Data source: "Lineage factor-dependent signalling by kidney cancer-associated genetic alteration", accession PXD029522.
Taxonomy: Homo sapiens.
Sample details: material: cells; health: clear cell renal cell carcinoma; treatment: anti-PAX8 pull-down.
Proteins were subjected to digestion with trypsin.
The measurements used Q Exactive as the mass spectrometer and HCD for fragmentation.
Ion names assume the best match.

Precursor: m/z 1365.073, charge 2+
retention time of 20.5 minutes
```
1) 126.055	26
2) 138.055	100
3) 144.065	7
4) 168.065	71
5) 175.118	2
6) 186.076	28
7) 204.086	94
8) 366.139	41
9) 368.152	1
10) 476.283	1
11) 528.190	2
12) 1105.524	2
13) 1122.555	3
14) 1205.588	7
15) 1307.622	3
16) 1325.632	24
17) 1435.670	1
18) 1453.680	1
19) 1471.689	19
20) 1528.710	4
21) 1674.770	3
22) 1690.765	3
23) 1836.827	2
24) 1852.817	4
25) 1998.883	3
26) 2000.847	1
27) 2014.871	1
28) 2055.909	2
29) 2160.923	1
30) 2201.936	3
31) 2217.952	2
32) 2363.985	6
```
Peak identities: y1 = 175.12; y4 = 476.28; b3-H2O = 368.15; HexNAc fragment = 138.06; HexNAc fragment = 144.07; HexNAc-2H2O = 168.07; HexNAc-H2O = 186.08; HexNAc = 204.09; HexHexNAc = 366.14; Hex2HexNAc = 528.19; Y0 = 1122.56; Y1 = 1325.63; Y1+Fuc = 1471.69; Y2 = 1528.71; Y2+Fuc = 1674.77; Y3 = 1690.77; Y4 = 1852.82; Y5 = 2014.87
Putative peptide: EQQFN(HexNAc4Hex4Fuc1)STIR
ID confidence: strong, 90%
Lower-ranked matches: none in contention
Elemental formula: C109H177N19O61
Calculated monoisotopic mass: 2728.1332 Da
Observed mass: 2728.131 Da
Order not shown by the fragments: E1-N5, S6-I8